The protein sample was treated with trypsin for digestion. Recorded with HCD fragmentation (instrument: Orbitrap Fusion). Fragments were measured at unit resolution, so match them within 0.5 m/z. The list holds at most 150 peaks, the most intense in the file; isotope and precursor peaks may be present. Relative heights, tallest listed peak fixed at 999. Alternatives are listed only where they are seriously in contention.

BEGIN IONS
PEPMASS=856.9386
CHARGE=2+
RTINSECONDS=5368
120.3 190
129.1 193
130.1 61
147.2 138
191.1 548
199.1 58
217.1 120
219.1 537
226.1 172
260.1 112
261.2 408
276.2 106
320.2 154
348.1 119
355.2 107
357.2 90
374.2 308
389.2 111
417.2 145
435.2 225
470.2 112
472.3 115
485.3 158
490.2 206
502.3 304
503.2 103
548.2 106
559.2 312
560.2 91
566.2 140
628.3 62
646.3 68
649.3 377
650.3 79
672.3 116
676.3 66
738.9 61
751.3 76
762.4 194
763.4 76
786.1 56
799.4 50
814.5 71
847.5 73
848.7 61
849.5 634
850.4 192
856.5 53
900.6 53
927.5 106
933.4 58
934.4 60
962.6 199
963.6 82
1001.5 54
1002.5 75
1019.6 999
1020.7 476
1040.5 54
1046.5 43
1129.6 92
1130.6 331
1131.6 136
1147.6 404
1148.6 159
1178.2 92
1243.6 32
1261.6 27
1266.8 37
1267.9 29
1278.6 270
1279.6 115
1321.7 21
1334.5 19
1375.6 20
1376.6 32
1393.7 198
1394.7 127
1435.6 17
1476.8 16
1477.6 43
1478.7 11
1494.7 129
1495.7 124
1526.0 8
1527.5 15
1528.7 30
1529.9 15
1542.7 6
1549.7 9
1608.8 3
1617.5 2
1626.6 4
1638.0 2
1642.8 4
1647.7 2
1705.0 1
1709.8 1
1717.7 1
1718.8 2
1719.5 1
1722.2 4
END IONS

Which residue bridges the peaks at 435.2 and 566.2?
Spacing 131.0 -> methionine (M), residue mass 131.0.

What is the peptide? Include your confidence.
1. AFTDMQGLSLFQLNK | 99%

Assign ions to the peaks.
147.2 [y1]; 261.2 [y2]; 374.2 [y3]; 502.3 [y4]; 649.3 [y5]; 762.4 [y6]; 849.5 [y7]; 962.6 [y8]; 1019.6 [y9]; 1147.6 [y10]; 1278.6 [y11]; 1393.7 [y12]; 1494.7 [y13]; 219.1 [b2]; 320.2 [b3]; 435.2 [b4]; 566.2 [b5]; 751.3 [b7]; 129.1 [y1-H2O]; 357.2 [y3-NH3]; 485.3 [y4-NH3]; 1001.5 [y9-H2O]; 1002.5 [y9-NH3]; 1129.6 [y10-H2O]; 1130.6 [y10-NH3]; 1261.6 [y11-NH3]; 1376.6 [y12-NH3]; 1477.6 [y13-NH3]; 738.9 [y13-H2O^2]; 417.2 [b4-H2O]; 548.2 [b5-H2O]; 676.3 [b6-H2O]; 933.4 [b9-H2O]; 934.4 [b9-NH3]; 1046.5 [b10-H2O]; 1321.7 [b12-H2O]; 1435.6 [b13-NH3]; 1549.7 [b14-NH3]; 191.1 [a2]; 503.2 [y4 isotope]; 650.3 [y5 isotope]; 763.4 [y6 isotope]; 850.4 [y7 isotope]; 963.6 [y8 isotope]; 1020.7 [y9 isotope]; 1131.6 [y10-NH3 isotope]; 1148.6 [y10 isotope]; 1279.6 [y11 isotope]; 1394.7 [y12 isotope]; 1478.7 [y13-NH3 isotope]; 1495.7 [y13 isotope]

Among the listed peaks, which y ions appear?
y1, y2, y3, y4, y5, y6, y7, y8, y9, y10, y11, y12 and y13.

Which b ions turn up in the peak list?
b2, b3, b4, b5 and b7.